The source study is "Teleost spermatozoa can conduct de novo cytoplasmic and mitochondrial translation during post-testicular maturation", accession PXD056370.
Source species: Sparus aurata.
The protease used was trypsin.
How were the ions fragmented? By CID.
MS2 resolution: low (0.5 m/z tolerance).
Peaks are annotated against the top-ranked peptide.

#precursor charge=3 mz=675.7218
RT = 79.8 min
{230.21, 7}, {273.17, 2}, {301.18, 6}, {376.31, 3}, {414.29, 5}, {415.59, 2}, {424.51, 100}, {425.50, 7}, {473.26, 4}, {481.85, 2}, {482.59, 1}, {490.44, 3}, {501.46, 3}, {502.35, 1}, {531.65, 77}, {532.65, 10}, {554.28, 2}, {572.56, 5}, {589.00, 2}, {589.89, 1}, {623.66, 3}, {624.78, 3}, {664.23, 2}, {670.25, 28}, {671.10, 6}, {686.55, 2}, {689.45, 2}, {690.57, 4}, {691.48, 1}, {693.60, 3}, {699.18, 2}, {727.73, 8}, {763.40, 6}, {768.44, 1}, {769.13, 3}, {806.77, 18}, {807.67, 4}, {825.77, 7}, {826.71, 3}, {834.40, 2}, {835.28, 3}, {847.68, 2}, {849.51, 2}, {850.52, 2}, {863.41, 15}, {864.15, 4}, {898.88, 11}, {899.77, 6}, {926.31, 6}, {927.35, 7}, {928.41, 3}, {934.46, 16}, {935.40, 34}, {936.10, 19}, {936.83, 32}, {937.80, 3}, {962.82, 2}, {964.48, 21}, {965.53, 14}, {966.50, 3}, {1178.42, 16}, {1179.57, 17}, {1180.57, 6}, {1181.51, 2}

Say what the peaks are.
376.31 (y1); 490.44 (y2); 424.51 (y3 2+); 481.85 (y4 2+); 589.00 (y6 2+); 806.77 (y11 2+); 863.41 (y12 2+); 301.18 (b1); 414.29 (b2); 501.46 (b3); 686.55 (b6); 849.51 (b7); 964.48 (b8); 1178.42 (b10); 965.53 (b8 13C)

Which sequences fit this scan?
{"(tmt)-ALSAGGYDVDK(tmt)NK(tmt)": "99%"}